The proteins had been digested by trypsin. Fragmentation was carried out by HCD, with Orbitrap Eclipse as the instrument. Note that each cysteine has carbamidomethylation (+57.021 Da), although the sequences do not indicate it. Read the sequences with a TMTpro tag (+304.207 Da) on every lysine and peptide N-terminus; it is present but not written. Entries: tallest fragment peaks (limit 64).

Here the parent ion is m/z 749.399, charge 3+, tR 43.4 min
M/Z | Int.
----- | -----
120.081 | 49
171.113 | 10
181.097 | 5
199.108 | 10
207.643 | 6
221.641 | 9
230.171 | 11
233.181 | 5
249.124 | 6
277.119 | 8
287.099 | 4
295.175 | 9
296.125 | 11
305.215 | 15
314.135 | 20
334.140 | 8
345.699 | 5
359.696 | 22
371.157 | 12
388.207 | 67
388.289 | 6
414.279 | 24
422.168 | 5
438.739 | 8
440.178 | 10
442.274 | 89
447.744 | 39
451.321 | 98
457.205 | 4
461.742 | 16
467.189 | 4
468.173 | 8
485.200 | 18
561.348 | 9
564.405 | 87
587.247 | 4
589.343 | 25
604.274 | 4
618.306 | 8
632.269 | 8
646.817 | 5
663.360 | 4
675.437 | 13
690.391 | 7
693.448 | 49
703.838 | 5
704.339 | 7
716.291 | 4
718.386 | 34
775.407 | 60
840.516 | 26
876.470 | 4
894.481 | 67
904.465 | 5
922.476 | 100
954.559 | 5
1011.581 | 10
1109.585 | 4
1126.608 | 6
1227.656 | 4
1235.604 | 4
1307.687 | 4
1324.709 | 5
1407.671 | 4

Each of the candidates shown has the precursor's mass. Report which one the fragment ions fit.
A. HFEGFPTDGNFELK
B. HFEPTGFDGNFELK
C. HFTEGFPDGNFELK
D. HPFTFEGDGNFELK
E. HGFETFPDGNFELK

(A)
b and y ions with a match: 23 for A, 17 for B, 19 for C, 13 for D and 17 for E.

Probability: 0.99
Peak assignments: 120.081: F immonium; 171.113: internal-PT-28; 181.097: internal-PT-18; 199.108: internal-PT; 221.641: b(1)^2+; 249.124: internal-FE-28; 277.119: internal-FE; 287.099: internal-DGN; 295.175: b(2)^2+; 296.125: internal-PTD-18; 305.215: intact tag; 314.135: internal-PTD; 334.140: internal-FEG; 359.696: b(3)^2+; 371.157: internal-PTDG; 388.207: b(4)^2+; 414.279: a(1); 442.274: b(1); 451.321: y(1); 461.742: b(5)^2+; 485.200: internal-PTDGN; 561.348: a(2); 564.405: y(2); 589.343: b(2); 618.306: b(8)^2+; 632.269: internal-PTDGNF; 646.817: b(9)^2+; 675.437: y(3)-18; 690.391: a(3); 693.448: y(3); 703.838: b(10)^2+; 704.339: b(10)^2+ isotope; 718.386: b(3); 775.407: b(4); 840.516: y(4); 894.481: a(5); 904.465: b(5)-18; 922.476: b(5); 954.559: y(5); 1011.581: y(6); 1109.585: y(7)-17; 1126.608: y(7); 1227.656: y(8); 1235.604: b(8); 1307.687: y(9)-17; 1324.709: y(9)